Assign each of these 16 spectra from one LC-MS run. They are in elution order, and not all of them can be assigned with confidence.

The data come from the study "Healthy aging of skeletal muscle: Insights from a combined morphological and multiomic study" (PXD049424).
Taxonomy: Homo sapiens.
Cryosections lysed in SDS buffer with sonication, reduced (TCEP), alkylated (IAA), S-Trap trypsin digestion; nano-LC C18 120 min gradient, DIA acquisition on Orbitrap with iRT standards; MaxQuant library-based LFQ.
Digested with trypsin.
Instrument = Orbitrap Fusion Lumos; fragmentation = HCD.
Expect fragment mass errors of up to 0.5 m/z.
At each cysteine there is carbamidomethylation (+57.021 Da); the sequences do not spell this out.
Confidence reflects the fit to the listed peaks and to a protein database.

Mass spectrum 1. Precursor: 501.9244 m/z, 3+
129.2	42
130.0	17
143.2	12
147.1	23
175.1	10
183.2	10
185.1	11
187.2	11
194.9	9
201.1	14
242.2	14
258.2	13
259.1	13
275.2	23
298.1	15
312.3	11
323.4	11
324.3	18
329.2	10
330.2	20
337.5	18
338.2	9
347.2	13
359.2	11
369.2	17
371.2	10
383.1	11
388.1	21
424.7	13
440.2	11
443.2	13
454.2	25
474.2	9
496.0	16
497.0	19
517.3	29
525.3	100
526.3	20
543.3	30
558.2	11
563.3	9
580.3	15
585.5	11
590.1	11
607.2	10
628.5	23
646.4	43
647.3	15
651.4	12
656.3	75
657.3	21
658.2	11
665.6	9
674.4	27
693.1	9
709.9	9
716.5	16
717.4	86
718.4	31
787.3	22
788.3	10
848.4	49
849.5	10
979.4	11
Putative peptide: AITD(-18.01)AAMMAEELKK [0.50] or AIT(-18.01)DAAMMAEELKK [0.35]
Fragment annotation, assuming the first:
- y1-18, 129.2
- y1, 147.1
- b2, 185.1
- a3 or y2-17, 258.2
- y4(2+), 259.1
- y2, 275.2
- y6(2+), 359.2
- b4, 383.1
- y7(2+), 424.7
- b5, 454.2
- p-18(3+), 496.0
- y4, 517.3
- b6, 525.3
- b6 M+1, 526.3
- y5, 646.4
- y5 M+1, 647.3
- b7, 656.3
- b7 M+1, 657.3
- y6, 717.4
- y6 M+1, 718.4
- b8, 787.3
- b8 M+1, 788.3
- y7, 848.4
- y7 M+1, 849.5
- y8, 979.4

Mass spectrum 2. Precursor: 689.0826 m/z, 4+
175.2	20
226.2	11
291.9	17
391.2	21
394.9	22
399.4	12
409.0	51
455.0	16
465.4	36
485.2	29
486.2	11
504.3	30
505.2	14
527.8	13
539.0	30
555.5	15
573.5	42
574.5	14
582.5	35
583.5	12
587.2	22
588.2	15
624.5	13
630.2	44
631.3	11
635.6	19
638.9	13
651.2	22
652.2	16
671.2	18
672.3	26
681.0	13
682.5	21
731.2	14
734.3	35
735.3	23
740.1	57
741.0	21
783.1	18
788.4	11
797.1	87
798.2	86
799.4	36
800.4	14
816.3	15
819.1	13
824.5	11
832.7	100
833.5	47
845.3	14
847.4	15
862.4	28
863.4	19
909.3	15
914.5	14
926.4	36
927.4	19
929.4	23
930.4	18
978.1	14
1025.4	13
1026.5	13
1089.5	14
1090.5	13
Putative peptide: RQEAPPHIFSISDNAYQFM(+15.99)LTDR isolated at M+1 [0.40] or RQEAPPHIFSISDN(+0.98)AYQFM(+15.99)LTDR [0.35] or RQEAPPHIFSISDNAYQ(+0.98)FM(+15.99)LTDR [0.05]
Fragment annotation, assuming the first:
- y1, 175.2
- b5(2+), 291.9
- y3, 391.2
- b7(2+), 409.0
- b8(2+), 465.4
- b4, 485.2
- y4, 504.3
- b9(2+), 539.0
- b10(2+), 582.5
- b11(2+), 638.9
- y5, 651.2
- b12(2+), 682.5
- b13(2+), 740.1
- b14(2+), 797.1
- b7, 816.3
- b15(2+), 832.7
- y7, 926.4
- y7 M+1, 927.4
- b8, 929.4
- b17(2+), 978.1
- y8, 1089.5

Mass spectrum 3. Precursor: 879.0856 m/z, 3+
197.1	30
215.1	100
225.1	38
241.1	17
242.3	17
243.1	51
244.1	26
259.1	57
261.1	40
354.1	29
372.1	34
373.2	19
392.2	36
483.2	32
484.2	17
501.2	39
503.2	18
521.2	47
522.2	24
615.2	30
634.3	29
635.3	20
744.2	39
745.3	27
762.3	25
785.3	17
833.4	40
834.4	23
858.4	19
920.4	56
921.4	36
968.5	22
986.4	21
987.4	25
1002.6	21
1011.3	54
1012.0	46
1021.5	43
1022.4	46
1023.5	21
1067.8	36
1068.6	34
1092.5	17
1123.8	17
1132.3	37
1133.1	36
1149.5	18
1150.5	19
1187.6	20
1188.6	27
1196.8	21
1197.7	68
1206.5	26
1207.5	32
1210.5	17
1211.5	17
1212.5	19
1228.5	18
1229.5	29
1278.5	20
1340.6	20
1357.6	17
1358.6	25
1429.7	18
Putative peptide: no reliable match

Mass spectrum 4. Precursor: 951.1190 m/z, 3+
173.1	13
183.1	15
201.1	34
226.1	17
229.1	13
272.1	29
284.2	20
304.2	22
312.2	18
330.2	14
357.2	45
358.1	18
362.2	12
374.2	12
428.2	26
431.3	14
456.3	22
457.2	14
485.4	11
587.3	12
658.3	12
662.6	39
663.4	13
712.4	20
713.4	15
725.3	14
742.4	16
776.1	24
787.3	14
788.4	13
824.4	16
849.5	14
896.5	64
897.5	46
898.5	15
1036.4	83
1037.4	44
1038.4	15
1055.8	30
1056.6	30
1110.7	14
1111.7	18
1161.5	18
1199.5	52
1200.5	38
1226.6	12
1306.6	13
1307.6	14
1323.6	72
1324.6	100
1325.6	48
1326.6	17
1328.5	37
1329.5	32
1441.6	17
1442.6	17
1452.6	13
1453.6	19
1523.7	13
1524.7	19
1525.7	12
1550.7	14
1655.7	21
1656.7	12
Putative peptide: EAALN(+0.98)NQPMQVMAEPSNEPSPALFHK [0.35] or EAALNNQ(+0.98)PMQVMAEPSNEPSPALFHK [0.25] or EAALNN(+0.98)QPMQVMAEPSNEPSPALFHK [0.20]
Fragment annotation, assuming the first:
- a2, 173.1
- b2-18, 183.1
- b2, 201.1
- b3, 272.1
- y2, 284.2
- a4 or y6(2+), 357.2
- y3, 431.3
- y12(2+), 662.6
- y6, 712.4
- b7-17, 725.3
- b7, 742.4
- y8, 896.5
- y8 M+1, 897.5
- y19(2+), 1055.8
- y11, 1226.6
- y12-17, 1306.6
- y12, 1323.6
- b12, 1328.5
- b12 M+1, 1329.5
- y13, 1452.6
- y14, 1523.7

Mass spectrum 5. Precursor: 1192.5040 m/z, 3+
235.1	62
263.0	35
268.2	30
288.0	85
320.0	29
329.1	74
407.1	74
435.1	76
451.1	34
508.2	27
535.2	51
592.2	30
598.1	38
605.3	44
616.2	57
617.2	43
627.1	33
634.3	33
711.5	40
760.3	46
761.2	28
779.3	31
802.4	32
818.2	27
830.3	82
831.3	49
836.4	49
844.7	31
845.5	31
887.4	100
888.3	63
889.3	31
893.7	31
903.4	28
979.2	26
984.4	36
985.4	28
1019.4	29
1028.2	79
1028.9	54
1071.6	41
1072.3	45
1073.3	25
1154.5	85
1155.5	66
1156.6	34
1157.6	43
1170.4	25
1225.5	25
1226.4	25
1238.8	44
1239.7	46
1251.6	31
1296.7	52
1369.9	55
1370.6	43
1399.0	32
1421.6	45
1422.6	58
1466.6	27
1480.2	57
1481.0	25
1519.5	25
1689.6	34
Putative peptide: unknown

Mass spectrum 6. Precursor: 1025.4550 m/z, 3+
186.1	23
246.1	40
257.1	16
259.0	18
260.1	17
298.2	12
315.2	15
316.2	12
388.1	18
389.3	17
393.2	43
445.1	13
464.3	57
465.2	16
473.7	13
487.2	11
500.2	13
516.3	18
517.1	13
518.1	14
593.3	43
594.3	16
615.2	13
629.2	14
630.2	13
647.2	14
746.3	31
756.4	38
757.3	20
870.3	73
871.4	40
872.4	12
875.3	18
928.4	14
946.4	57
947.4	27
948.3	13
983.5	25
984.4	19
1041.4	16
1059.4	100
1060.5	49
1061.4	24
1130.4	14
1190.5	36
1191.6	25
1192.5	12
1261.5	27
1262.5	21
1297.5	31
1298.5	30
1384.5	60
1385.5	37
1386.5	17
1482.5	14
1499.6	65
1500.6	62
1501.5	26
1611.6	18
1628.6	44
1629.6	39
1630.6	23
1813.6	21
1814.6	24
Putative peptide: MKEEEVEALMAGQEDSN(-17.03)GCINYEAFVK [0.70]
Fragment annotation:
- y2, 246.1
- y3, 393.2
- y4, 464.3
- y4 M+1, 465.2
- b8(2+), 473.7
- b4-18, 500.2
- b4, 518.1
- y5, 593.3
- y5 M+1, 594.3
- b5-18, 629.2
- b5, 647.2
- b6, 746.3
- y6, 756.4
- y6 M+1, 757.3
- y7, 870.3
- y7 M+1, 871.4
- b7, 875.3
- b8-18, 928.4
- b8, 946.4
- b8 M+1, 947.4
- y8, 983.5
- y8 M+1, 984.4
- b9-18, 1041.4
- b9, 1059.4
- b9 M+1, 1060.5
- b10, 1190.5
- b10 M+1, 1191.6
- b11, 1261.5
- b11 M+1, 1262.5
- y11, 1297.5
- y11 M+1, 1298.5
- y12, 1384.5
- y12 M+1, 1385.5
- y13, 1499.6
- y13 M+1, 1500.6
- y14, 1628.6
- y14 M+1, 1629.6
- y16, 1813.6
- y16 M+1, 1814.6

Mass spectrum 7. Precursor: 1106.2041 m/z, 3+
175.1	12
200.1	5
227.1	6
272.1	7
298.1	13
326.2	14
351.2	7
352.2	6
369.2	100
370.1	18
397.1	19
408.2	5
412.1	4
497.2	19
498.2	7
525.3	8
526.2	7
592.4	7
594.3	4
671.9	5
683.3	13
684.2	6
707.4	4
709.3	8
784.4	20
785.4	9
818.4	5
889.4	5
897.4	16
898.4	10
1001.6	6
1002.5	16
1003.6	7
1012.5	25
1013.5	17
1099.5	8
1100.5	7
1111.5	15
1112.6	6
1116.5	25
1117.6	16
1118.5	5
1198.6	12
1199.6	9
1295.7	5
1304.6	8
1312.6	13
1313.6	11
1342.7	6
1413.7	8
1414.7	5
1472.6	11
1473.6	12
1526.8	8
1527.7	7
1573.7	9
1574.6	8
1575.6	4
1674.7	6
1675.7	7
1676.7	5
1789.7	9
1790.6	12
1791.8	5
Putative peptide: DPIAKPSPPVNPEAIDTTCNSVDLTWQPPR isolated at M+1 [0.40] or DPIAKPSPPVNPEAIDTTCN(+0.98)SVDLTWQPPR [0.35] or DPIAKPSPPVN(+0.98)PEAIDTTCNSVDLTWQPPR [0.05]
Fragment annotation, assuming the first:
- y1, 175.1
- y2, 272.1
- a3, 298.1
- b3, 326.2
- y3-18, 351.2
- y3, 369.2
- y3 M+1, 370.1
- b4, 397.1
- y4, 497.2
- y4 M+1, 498.2
- b5, 525.3
- b13(2+), 671.9
- y5, 683.3
- y5 M+1, 684.2
- b14(2+), 707.4
- b7, 709.3
- y6, 784.4
- y6 M+1, 785.4
- y7, 897.4
- y7 M+1, 898.4
- b10 or b19(2+), 1002.5
- y8, 1012.5
- y8 M+1, 1013.5
- b11-17, 1099.5
- y9, 1111.5
- y9 M+1, 1112.6
- b11, 1116.5
- b11 M+1, 1117.6
- y10, 1198.6
- y10 M+1, 1199.6
- y23(2+), 1304.6
- y11, 1312.6
- y11 M+1, 1313.6
- b13, 1342.7
- b14, 1413.7
- b14 M+1, 1414.7
- y12, 1472.6
- b15, 1526.8
- b15 M+1, 1527.7
- y13, 1573.7
- y13 M+1, 1574.6
- y14, 1674.7
- y14 M+1, 1675.7
- y15, 1789.7
- y15 M+1, 1790.6

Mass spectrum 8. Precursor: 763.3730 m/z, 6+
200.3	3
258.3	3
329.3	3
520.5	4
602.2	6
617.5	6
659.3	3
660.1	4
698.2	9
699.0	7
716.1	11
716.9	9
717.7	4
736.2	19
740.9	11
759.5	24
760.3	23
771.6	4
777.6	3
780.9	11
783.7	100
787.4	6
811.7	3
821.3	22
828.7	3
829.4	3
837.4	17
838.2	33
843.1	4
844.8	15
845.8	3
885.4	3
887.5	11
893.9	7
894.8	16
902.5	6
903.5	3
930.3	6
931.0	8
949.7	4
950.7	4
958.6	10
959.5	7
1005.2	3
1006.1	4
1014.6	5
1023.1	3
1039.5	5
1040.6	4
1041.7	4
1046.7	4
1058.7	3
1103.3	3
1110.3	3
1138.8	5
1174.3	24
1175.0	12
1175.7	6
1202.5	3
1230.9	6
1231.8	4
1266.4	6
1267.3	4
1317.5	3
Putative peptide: KHEAFESDLAAHQDRVEQIAAIAQELNELDYHDAVNVNDR isolated at M+1 [0.85]
Residues the ladder does not order: K1-S7, D8-Q18, I19-A20, N27-L29, Y31-H32, A34-V35, N36-R40
Fragment annotation:
- y5, 617.5
- y11(2+), 659.3
- y6-18 or b18(3+), 698.2
- y12(2+) or y6, 716.1
- b20(3+), 759.5
- y7, 787.4
- b7, 829.4
- y14(2+), 837.4
- b23(3+), 844.8
- b24(3+), 887.5
- y15(2+), 893.9
- y8, 902.5
- y8 M+1, 903.5
- y16(2+), 958.6
- b18(2+), 1046.7
- b20(2+), 1138.8
- b21(2+), 1174.3
- y10, 1202.5
- b22(2+), 1230.9
- b23(2+), 1266.4
- y11, 1317.5

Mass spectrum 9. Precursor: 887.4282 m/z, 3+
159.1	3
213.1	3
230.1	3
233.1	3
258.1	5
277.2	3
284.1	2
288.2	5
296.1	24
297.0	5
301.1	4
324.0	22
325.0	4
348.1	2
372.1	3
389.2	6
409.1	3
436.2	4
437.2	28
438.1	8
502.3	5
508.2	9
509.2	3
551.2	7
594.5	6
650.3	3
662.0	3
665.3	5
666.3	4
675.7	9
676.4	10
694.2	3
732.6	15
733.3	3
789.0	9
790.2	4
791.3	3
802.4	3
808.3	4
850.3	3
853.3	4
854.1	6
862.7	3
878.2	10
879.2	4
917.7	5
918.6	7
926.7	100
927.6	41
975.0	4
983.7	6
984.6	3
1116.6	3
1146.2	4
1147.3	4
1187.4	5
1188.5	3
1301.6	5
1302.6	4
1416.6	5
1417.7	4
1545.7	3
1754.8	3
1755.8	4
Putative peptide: CYLAWNPPLQ(+0.98)DGGANISHYIIEK [0.65] or CYLAWNPPLQDGGAN(+0.98)ISHYIIEK [0.15]
Fragment annotation, assuming the first:
- immonium W, 159.1
- y2-18, 258.1
- a2, 296.1
- b2, 324.0
- y3-17, 372.1
- y3, 389.2
- a3, 409.1
- b3, 437.2
- b3 M+1, 438.1
- y4, 502.3
- b4, 508.2
- b4 M+1, 509.2
- y5, 665.3
- b5-18, 676.4
- b5, 694.2
- y6, 802.4
- b6, 808.3
- y16(2+) or b16-17(2+), 878.2
- y17(2+), 926.7
- y18-18(2+), 975.0
- y9, 1116.6
- y12, 1301.6
- y12 M+1, 1302.6
- y14, 1545.7
- b16-17, 1754.8
- y16, 1755.8

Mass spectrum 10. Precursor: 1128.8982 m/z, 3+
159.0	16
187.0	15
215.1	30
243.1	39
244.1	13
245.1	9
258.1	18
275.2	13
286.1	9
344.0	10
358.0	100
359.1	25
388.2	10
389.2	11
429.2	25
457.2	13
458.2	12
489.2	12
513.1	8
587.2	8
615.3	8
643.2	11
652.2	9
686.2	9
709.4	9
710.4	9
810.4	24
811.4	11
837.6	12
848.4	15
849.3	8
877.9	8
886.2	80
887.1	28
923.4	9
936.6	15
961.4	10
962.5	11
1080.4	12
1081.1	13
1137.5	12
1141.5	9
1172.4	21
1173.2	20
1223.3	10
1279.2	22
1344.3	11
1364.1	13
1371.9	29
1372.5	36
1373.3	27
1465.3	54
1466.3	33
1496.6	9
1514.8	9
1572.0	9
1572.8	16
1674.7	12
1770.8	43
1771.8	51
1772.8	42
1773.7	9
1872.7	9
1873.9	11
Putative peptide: not identified

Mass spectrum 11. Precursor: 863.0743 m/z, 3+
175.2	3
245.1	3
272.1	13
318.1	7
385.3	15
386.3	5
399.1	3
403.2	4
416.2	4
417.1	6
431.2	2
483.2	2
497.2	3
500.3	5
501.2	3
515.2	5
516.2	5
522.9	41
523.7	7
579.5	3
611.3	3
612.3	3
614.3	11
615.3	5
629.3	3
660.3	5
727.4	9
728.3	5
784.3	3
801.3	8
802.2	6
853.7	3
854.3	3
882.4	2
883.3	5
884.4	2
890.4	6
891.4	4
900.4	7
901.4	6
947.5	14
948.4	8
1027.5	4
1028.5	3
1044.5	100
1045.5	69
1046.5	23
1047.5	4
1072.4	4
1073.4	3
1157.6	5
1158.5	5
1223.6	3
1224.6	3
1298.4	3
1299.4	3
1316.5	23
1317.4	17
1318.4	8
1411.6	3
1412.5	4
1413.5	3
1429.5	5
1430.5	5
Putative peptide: TGAGEVNGDVGDEDLLPGYLN(+0.98)DIPR [0.75] or TGAGEVN(+0.98)GDVGDEDLLPGYLNDIPR [0.10]
Fragment annotation, assuming the first:
- y1, 175.2
- y2, 272.1
- y3, 385.3
- y3 M+1, 386.3
- b5, 416.2
- y4-17, 483.2
- b6-18, 497.2
- y4, 500.3
- b6, 515.2
- b7-18, 611.3
- b7-17, 612.3
- b7, 629.3
- b9-17, 784.3
- b9, 801.3
- b10-18, 882.4
- b10-17, 883.3
- b10-17 M+1, 884.4
- b10, 900.4
- y9-18, 1027.5
- y9-18 M+1, 1028.5
- b21(2+), 1044.5
- y9, 1045.5
- y9 M+1, 1046.5
- b12, 1072.4
- b12 M+1, 1073.4
- b14-17, 1299.4
- b14, 1316.5
- b14 M+1, 1317.4
- b15-18, 1411.6
- b15, 1429.5
- b15 M+1, 1430.5

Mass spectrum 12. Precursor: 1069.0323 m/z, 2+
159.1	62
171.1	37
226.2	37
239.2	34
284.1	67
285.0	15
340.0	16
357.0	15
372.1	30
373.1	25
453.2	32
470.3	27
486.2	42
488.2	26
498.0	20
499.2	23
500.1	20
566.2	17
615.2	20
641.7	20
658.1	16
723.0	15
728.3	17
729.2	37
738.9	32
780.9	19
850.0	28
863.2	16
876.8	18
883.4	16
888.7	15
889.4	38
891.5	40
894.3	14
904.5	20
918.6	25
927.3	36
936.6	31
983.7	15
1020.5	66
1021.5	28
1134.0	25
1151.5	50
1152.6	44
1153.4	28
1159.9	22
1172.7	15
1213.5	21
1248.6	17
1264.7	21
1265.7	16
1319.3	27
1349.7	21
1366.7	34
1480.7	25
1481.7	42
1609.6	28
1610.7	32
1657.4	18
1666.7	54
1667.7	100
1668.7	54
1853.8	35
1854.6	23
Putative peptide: none found

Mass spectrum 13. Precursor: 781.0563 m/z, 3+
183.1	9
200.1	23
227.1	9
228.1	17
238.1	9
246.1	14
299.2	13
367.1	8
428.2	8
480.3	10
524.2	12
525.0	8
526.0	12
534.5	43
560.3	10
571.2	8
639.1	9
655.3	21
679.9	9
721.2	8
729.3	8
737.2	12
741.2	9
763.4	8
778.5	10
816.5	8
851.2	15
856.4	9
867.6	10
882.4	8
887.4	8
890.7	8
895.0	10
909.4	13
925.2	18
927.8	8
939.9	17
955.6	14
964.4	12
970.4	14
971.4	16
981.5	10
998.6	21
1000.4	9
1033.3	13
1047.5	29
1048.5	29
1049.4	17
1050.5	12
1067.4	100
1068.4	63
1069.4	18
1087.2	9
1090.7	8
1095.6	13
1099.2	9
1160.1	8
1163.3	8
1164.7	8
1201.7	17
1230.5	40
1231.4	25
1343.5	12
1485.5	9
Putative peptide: NLAENISR(+0.98)VLYPNDNFFEGK [0.90]
Residues the ladder does not order: N1-L2, N5-I6, S7-V9, N15-F16, F17-K20
Fragment annotation:
- a2, 200.1
- b2, 228.1
- b3, 299.2
- b4, 428.2
- y4, 480.3
- b5-18, 524.2
- b6, 655.3
- y6, 741.2
- y7, 856.4
- b8-17, 882.4
- y8, 970.4
- b9-17, 981.5
- b9, 998.6
- y18-18(2+), 1048.5
- y9, 1067.4
- y9 M+1, 1068.4
- y10, 1230.5
- y10 M+1, 1231.4
- y11, 1343.5

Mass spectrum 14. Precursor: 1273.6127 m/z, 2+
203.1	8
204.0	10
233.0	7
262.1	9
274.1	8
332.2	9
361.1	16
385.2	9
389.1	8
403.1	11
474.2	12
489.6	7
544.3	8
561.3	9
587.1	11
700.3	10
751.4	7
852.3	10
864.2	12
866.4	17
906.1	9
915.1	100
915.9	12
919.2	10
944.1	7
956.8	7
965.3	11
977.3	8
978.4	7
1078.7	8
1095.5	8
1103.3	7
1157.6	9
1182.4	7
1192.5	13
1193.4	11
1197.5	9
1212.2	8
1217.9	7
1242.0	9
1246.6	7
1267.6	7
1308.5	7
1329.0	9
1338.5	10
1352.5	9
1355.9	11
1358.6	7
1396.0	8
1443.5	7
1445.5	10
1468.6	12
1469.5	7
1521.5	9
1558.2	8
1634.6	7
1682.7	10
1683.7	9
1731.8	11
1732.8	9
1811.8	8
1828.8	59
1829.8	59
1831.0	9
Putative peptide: AMLSWEPPLED(-18.01)GGSEITNYIVDK [0.45] or AMLSWEPPLE(-18.01)DGGSEITNYIVDK [0.15] or AMLSWEPPLEDGGS(-18.01)EITNYIVDK [0.15] or AMLSWEPPLEDGGSE(-18.01)ITNYIVDK [0.10]
Fragment annotation, assuming the first:
- b2, 203.1
- y2, 262.1
- y3, 361.1
- b4-18, 385.2
- b4, 403.1
- y4, 474.2
- a5, 561.3
- b6-18, 700.3
- y6, 751.4
- y7, 852.3
- y16(2+), 866.4
- y17-18(2+), 906.1
- y17(2+), 915.1
- y8, 965.3
- b12, 1308.5
- y14, 1521.5
- y15, 1634.6
- y16, 1731.8
- y16 M+1, 1732.8
- y17-17, 1811.8
- y17, 1828.8
- y17 M+1, 1829.8

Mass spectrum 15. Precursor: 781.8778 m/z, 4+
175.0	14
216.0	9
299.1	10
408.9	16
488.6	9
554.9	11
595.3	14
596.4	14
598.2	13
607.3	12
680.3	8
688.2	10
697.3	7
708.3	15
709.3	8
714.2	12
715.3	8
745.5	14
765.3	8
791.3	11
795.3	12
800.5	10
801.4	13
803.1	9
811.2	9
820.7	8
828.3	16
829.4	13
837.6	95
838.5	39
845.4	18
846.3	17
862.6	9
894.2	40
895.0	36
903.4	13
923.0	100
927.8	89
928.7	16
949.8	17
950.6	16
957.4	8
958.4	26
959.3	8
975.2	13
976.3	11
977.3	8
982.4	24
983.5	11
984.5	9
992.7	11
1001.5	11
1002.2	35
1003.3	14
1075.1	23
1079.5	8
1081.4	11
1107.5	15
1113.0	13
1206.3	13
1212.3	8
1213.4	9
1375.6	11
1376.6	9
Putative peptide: QDGNEAVGGFFSQIGQLYMVHHLWAYR isolated at M+1 [0.80]
Fragment annotation:
- y1, 175.0
- a2, 216.0
- y4, 595.3
- b7-17, 697.3
- y5, 708.3
- y5 M+1, 709.3
- b7, 714.2
- b9-17, 811.2
- b9, 828.3
- y13(2+), 837.6
- y6, 845.4
- y14(2+), 894.2
- b10-17 or y15(2+), 958.4
- b10, 975.2
- y7, 982.4
- y7 M+1, 983.5
- y16(2+), 1001.5
- y17(2+), 1075.1
- y10, 1375.6
- y10 M+1, 1376.6

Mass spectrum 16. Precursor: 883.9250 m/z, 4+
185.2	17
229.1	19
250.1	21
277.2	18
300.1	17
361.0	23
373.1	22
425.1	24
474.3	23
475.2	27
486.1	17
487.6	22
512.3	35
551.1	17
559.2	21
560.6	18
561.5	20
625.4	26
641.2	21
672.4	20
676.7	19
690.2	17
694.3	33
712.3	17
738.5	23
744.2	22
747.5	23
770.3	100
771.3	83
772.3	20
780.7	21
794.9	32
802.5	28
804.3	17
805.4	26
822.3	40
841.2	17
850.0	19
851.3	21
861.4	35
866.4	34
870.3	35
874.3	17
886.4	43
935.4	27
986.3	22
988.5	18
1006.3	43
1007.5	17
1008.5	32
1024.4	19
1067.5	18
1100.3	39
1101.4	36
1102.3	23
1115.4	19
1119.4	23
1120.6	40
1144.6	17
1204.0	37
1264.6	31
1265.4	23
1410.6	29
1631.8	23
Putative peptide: FDTEEEAIAIANAADVGLAGYFYSQDPAQIWR isolated at M+1 [0.55] or FDTEEEAIAIANAADVGLAGYFYSQDPAQ(+0.98)IWR [0.30]
Fragment annotation, assuming the first:
- y2, 361.0
- y3, 474.3
- b4-18, 475.2
- y6, 770.3
- b7-18, 804.3
- b7, 822.3
- b8, 935.4
- y17(2+), 986.3
- b9, 1006.3
- y9, 1100.3
- b10, 1119.4
- y11, 1410.6